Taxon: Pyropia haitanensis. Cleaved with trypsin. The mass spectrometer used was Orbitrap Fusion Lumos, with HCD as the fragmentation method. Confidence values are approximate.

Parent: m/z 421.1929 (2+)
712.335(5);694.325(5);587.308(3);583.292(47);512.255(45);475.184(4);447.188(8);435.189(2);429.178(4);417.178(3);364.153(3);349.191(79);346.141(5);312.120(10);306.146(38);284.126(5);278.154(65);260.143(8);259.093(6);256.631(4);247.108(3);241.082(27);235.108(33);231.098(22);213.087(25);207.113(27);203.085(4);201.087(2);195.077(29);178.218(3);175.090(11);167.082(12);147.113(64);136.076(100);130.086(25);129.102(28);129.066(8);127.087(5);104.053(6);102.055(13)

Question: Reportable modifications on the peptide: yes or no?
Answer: No modifications to list.

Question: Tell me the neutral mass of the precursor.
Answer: Subtract 1.00728 from the m/z and multiply the result by 2: 840.371 Da.

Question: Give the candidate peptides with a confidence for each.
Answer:
- EEAYAMK [near certain]

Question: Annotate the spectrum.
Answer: 102.06 a1+; 104.05 imm. M; 129.10 y1-H2O+; 130.09 y1-NH3+; 136.08 imm. Y; 147.11 y1+; 175.09 internal AM-CO; 201.09 internal EA; 203.09 internal AM; 207.11 internal AY-CO; 231.10 a2+; 235.11 internal AY; 241.08 b2-H2O+; 256.63 y4++; 259.09 b2+; 260.14 y2-H2O+; 278.15 y2+; 306.15 internal AYA; 312.12 b3-H2O+; 346.14 internal EAY-H2O; 349.19 y3+; 364.15 internal EAY; 435.19 internal EAYA; 475.18 b4-H2O+; 512.26 y4+; 583.29 y5+; 694.33 y6-H2O+; 712.34 y6+